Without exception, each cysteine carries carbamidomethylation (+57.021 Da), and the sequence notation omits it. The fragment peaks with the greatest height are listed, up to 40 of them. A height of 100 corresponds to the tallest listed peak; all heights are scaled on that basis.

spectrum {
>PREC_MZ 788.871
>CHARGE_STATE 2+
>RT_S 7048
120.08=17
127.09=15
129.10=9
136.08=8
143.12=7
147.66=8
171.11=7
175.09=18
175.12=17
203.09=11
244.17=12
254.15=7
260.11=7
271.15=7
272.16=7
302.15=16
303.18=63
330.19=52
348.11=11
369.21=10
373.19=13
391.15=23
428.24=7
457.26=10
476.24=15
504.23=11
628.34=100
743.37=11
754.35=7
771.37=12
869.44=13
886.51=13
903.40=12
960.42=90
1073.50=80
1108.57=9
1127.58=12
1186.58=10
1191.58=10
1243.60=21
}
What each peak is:
* 628.34 = y5
* 960.42 = y8
* 1073.50 = y9
* 303.18 = y2
* 391.15 = b4
* 1243.60 = y11
* 175.09 = a2
* 175.12 = y1
* 302.15 = int. MGI
* 476.24 = a5
* 903.40 = y7
* 504.23 = b5
* 743.37 = y6
* 203.09 = b2
* 143.12 = int. GI-CO
* 171.11 = int. GI
Suggested sequence: AMMGILGCDPLDQR
Confidence: secure
Mods: only the fixed ones | Formula: C64H109N19O21S3 | Calculated mass: 1575.7208 Da | Bond coverage: 10 of 13 | Species: Mycobacterium tuberculosis | Order not shown by the fragments: A1-M2, P10-D12

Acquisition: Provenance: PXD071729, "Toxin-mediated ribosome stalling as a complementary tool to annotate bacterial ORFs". The sample was prepared from Mycobacterium tuberculosis H37Rv. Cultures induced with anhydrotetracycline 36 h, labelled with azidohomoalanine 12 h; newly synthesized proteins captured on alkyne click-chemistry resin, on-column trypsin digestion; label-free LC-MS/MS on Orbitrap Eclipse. Digest: trypsin. Instrument | Orbitrap Eclipse.